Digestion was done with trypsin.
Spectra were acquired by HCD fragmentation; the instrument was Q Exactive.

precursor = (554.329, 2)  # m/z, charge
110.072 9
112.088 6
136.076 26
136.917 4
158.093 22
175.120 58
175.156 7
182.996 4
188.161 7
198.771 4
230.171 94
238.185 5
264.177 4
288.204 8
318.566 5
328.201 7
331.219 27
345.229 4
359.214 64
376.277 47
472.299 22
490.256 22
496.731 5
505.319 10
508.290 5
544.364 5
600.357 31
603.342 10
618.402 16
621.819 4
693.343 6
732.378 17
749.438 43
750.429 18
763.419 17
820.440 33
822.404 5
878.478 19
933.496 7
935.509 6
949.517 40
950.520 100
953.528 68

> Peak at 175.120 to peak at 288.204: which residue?
The spacing comes out at 113.084. That corresponds to leucine or isoleucine (L/I), residue mass 113.084.

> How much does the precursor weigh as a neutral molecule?
Evaluating 2 × (m/z − 1.00728) gives 1106.643 Da.

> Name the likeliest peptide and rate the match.
- [TMT6plex]-EIQYGIR (confidence 0.90)

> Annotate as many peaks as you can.
112.088 immonium R-NH3, 136.076 immonium Y, 158.093 y1-NH3, 175.120 y1, 230.171 tag ion, 288.204 y2, 328.201 y3-NH3, 331.219 a1, 345.229 y3, 359.214 b1, 472.299 b2, 508.290 y4, 600.357 b3, 749.438 y6, 763.419 b4, 820.440 b5

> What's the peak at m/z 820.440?
Assignment for m/z 820.440: b5, i.e. the first 5 residues (EIQYG), charge 1+.

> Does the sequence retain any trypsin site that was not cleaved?
Missed cleavages: none.

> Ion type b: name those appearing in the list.
b1, b2, b3, b4 and b5.